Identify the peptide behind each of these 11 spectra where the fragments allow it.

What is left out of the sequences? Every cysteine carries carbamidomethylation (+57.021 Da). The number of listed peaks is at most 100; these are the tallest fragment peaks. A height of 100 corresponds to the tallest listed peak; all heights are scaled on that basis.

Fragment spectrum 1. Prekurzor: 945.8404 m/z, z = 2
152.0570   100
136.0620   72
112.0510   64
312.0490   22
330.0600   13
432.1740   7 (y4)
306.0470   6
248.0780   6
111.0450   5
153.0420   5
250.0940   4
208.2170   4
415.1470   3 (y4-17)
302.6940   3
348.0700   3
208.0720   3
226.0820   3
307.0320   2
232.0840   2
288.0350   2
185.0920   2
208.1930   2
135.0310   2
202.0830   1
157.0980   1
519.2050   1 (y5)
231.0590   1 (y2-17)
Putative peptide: NNSGGNGDQYS[Phospho]PTSPSND
Match probability: 45%
Alternative assignments: NNSGGNGDQYSPTS[Phospho]PSND [5%]
Positional isomers that this scan does not fully resolve.

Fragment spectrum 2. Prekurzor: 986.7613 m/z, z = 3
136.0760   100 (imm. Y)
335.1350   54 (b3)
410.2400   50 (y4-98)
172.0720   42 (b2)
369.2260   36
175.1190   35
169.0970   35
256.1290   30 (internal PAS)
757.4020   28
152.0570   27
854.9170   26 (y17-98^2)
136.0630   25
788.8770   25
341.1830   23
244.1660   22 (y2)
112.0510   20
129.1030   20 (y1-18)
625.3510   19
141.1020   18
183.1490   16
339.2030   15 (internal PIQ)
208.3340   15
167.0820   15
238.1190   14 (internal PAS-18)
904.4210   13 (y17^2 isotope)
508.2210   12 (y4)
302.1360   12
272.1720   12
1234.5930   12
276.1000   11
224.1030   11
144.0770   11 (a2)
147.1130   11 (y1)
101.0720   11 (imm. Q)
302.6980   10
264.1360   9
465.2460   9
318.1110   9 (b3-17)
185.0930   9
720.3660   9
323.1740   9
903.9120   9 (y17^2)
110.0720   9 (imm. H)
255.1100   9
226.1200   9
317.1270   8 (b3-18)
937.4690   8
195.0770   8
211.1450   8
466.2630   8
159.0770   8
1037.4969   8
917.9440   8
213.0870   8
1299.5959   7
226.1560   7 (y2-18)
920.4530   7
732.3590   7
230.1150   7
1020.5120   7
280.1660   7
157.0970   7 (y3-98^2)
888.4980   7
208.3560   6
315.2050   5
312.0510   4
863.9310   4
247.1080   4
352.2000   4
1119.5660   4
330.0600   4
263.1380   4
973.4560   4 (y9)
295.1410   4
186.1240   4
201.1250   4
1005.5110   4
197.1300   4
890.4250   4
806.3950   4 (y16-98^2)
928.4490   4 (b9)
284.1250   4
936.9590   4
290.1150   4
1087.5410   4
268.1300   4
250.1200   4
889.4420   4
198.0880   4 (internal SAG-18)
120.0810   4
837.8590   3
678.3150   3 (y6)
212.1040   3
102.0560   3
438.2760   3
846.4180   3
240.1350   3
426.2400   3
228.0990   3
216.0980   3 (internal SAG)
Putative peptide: NGYPASPIQGS[Phospho]PPSYSSQSHSAGLPS[Phospho]PK
Match probability: 50%
Alternative assignments: NGYPAS[Phospho]PIQGSPPSYSSQSHSAGLPS[Phospho]PK [40%]
Positional isomers that this scan does not fully resolve.

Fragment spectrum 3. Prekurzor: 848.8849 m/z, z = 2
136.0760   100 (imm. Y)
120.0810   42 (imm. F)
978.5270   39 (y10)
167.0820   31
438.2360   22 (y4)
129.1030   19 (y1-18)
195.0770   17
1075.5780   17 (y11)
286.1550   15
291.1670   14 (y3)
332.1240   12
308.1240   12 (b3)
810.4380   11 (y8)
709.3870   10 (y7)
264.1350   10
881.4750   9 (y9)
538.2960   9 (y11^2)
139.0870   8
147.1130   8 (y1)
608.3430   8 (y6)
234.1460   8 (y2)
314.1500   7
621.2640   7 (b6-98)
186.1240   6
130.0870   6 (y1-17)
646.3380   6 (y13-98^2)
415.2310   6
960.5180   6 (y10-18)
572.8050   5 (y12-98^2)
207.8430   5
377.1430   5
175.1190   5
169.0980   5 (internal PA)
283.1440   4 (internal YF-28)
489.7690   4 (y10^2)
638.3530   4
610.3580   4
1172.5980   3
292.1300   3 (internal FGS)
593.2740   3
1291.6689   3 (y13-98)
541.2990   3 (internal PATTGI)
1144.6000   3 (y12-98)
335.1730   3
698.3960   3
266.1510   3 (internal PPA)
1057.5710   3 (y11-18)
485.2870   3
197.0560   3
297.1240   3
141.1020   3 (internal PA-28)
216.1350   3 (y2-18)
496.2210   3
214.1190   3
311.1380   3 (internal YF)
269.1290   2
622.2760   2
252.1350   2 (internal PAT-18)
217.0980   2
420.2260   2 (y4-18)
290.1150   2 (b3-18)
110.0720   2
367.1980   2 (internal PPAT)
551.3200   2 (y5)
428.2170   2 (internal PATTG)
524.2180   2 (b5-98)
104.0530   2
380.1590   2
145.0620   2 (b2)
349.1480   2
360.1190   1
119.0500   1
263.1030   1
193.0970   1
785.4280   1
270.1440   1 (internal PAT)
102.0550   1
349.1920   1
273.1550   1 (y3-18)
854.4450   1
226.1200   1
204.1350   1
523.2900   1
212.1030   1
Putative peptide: SGYFS[Phospho]PPATTGIFGSK
Match probability: 99%

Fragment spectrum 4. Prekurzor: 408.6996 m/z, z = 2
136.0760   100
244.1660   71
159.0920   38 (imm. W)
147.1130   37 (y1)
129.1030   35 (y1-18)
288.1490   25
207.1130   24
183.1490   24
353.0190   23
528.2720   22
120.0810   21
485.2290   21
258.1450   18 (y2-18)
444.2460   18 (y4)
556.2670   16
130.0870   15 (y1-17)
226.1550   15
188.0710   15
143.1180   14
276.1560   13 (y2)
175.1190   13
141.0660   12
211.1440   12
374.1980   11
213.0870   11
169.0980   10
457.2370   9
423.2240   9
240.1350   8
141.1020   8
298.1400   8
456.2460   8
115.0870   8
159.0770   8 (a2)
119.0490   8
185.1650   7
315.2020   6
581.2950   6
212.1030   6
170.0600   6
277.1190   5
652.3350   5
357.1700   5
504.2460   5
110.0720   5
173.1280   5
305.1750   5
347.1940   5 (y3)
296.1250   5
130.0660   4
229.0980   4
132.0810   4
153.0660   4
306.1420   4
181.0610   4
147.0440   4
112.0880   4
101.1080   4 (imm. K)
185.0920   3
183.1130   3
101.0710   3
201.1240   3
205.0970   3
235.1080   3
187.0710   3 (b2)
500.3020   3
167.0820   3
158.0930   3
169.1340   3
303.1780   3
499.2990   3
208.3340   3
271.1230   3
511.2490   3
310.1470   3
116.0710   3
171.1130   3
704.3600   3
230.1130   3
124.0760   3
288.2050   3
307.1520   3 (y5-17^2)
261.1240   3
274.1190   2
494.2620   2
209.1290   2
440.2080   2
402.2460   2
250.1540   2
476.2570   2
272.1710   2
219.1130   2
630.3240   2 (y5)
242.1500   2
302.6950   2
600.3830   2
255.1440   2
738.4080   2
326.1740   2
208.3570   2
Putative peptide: ADWPAEK
Match probability: 99%

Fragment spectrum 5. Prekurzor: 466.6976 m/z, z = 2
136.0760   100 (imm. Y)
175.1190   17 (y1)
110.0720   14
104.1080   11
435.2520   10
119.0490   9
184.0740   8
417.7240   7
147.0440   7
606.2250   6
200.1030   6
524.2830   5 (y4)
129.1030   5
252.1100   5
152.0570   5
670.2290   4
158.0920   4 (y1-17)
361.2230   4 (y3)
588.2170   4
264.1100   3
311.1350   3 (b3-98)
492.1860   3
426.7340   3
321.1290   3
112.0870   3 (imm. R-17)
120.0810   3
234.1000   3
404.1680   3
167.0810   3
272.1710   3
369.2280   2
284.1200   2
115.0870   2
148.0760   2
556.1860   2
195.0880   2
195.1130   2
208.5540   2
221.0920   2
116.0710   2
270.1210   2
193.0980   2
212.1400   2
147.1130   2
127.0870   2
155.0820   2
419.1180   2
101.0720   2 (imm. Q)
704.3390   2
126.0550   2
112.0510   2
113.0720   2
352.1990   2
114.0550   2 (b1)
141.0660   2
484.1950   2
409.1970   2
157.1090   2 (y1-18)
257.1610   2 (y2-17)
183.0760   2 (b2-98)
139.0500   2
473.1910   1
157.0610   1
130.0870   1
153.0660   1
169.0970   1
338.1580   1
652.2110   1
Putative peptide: [Acetyl]-AS[Phospho]QYSVR
Match probability: 98%

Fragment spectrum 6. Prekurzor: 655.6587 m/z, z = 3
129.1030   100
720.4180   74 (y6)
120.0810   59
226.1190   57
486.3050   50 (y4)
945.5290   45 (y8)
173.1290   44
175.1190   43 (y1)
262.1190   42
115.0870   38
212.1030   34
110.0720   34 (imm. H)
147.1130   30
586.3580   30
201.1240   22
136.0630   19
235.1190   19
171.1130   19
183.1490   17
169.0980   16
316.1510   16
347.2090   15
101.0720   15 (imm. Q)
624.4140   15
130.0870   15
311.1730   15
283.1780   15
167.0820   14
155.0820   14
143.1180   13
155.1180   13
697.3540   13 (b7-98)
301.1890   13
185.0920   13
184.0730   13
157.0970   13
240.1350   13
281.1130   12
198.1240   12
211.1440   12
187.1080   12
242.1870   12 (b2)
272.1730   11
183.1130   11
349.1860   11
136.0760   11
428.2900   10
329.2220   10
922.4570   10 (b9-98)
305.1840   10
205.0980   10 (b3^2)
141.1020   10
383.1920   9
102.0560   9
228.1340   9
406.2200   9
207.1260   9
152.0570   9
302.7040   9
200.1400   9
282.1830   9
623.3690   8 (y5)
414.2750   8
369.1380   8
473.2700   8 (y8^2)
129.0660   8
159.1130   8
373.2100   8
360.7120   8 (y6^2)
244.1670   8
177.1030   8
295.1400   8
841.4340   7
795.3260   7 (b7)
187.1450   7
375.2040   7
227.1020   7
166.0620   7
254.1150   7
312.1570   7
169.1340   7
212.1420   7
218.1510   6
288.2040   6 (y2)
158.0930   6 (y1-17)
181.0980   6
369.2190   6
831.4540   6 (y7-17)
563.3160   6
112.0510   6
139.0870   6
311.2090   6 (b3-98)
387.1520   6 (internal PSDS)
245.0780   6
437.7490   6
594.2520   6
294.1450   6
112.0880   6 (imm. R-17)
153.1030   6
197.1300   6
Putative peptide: KIS[Phospho]PSDSPQPQPHPTLR
Match probability: 45%
Alternative assignments: KISPSDS[Phospho]PQPQPHPTLR [35%]; KISPS[Phospho]DSPQPQPHPTLR [15%]
Positional isomers that this scan does not fully resolve.

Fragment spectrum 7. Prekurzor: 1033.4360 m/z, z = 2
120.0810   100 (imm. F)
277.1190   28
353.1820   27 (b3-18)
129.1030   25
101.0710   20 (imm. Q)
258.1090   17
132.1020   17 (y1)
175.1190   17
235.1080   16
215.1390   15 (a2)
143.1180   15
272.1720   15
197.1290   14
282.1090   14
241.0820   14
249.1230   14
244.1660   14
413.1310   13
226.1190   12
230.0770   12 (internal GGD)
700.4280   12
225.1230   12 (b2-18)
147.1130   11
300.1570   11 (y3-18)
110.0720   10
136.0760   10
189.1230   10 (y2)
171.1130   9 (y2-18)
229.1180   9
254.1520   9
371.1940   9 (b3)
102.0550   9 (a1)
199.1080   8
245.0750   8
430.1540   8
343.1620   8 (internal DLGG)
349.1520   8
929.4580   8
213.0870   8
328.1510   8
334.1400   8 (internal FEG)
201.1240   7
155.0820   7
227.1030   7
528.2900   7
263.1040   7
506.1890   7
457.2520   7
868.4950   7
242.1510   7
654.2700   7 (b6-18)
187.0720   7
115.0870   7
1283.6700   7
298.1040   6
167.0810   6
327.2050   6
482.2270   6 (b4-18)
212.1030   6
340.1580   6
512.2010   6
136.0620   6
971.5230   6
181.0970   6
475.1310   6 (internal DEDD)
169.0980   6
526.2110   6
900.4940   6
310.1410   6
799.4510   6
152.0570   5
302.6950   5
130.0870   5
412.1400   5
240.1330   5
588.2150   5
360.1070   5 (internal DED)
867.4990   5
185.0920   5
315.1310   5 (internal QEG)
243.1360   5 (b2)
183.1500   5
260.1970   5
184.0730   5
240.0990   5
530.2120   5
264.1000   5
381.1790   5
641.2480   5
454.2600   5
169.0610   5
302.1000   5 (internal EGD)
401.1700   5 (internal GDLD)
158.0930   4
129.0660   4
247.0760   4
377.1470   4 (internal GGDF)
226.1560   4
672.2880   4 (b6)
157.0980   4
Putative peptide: EIQEGDLDEDDLGGDFEGI
Match probability: 90%

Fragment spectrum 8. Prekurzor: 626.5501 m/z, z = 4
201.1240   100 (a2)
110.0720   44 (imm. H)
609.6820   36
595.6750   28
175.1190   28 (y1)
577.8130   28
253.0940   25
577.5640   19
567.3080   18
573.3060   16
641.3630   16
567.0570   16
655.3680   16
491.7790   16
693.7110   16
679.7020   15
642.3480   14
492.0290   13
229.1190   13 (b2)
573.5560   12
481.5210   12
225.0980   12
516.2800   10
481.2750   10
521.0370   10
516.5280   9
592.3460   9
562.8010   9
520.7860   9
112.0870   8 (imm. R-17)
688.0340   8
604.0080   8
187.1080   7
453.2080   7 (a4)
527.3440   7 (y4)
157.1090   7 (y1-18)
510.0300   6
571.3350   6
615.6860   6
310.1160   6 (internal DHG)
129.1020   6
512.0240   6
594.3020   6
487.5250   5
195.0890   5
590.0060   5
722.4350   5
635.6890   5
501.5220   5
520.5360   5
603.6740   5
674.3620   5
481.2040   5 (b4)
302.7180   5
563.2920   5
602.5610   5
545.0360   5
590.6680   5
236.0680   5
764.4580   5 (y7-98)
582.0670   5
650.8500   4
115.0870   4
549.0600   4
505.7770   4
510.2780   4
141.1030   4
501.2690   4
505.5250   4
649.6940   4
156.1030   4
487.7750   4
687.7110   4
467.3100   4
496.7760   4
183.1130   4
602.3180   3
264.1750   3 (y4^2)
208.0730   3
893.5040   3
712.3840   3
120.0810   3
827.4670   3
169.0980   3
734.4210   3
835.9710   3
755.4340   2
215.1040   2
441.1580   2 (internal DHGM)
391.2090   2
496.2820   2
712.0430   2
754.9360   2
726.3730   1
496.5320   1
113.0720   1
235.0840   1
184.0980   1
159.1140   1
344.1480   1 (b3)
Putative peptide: DIDHGMISVRPPS[Phospho]RPAS[Phospho]PVRR
Match probability: 50%
Alternative assignments: DIDHGMIS[Phospho]VRPPSRPAS[Phospho]PVRR [35%]
Positional isomers that this scan does not fully resolve.

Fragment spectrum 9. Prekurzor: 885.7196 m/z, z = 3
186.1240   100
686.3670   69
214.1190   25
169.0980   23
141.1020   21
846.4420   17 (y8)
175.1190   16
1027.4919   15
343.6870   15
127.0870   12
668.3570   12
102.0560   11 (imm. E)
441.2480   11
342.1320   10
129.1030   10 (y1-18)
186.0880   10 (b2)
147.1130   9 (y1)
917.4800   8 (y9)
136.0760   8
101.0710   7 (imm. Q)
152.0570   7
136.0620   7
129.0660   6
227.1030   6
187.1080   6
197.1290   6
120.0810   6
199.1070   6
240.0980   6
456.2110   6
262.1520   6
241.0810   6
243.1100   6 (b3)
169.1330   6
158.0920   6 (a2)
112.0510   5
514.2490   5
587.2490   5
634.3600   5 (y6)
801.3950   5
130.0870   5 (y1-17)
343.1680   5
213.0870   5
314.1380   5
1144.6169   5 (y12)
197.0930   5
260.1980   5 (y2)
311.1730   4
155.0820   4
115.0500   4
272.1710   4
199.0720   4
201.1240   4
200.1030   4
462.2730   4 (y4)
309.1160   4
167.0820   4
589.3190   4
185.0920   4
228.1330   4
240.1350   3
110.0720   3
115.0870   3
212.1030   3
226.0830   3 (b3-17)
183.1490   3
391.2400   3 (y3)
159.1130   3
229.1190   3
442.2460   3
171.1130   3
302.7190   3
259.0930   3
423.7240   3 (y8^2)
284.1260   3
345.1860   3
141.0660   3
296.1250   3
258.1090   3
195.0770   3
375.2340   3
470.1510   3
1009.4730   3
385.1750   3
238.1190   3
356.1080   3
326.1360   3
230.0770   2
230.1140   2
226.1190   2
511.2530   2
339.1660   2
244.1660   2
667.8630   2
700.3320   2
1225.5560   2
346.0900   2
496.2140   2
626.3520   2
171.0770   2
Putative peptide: NAGDM[Oxidation]S[Phospho]PTEQAAGGQGGLAPDTAAMLK
Match probability: 85%

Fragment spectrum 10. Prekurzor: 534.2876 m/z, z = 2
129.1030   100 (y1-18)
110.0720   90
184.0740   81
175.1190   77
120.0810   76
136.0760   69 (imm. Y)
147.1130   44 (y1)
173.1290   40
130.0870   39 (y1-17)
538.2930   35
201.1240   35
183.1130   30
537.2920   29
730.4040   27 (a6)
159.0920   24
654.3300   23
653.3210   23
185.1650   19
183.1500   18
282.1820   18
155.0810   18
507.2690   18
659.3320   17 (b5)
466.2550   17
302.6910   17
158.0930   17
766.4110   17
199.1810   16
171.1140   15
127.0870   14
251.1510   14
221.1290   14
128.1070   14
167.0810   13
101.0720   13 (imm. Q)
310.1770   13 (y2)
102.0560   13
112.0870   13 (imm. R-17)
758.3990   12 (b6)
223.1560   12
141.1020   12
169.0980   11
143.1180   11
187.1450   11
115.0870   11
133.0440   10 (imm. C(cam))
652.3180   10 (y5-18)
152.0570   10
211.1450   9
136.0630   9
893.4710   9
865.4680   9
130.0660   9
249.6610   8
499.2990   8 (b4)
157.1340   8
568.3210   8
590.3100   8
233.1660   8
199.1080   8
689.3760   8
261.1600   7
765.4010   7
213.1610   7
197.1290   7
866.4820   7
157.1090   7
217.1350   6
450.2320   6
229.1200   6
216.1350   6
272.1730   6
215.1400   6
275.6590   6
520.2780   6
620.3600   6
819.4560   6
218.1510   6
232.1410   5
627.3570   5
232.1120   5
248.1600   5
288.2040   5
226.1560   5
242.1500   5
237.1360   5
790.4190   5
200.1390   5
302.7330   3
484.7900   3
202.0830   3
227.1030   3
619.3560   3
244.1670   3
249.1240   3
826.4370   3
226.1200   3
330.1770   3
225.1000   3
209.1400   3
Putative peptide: RLQTCVYK
Match probability: 90%

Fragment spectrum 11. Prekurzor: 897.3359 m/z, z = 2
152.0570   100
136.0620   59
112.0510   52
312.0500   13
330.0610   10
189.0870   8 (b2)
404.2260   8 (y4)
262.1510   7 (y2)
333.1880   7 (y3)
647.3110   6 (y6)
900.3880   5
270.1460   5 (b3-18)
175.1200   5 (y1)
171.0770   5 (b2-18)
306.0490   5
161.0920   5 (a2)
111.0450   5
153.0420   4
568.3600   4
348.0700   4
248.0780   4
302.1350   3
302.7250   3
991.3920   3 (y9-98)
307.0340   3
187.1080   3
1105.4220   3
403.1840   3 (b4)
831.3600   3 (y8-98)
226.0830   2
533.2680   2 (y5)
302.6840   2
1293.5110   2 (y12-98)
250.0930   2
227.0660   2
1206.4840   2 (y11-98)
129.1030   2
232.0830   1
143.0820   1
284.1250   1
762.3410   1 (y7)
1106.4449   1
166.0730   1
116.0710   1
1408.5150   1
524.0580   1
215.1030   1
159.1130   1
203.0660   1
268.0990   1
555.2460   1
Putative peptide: TSVDSTNCS[Phospho]DNEAASR
Match probability: 95%

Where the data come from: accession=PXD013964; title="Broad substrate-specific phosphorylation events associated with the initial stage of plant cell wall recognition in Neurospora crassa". The sample was prepared from Neurospora crassa. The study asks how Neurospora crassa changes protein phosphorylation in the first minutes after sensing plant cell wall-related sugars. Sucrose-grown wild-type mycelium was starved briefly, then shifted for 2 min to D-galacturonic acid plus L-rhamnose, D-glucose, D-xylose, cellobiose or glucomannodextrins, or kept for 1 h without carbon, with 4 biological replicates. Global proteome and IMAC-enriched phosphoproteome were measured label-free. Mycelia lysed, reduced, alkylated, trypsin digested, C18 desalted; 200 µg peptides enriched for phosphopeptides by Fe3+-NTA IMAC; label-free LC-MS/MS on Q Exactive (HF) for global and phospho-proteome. Proteolysis was carried out with trypsin.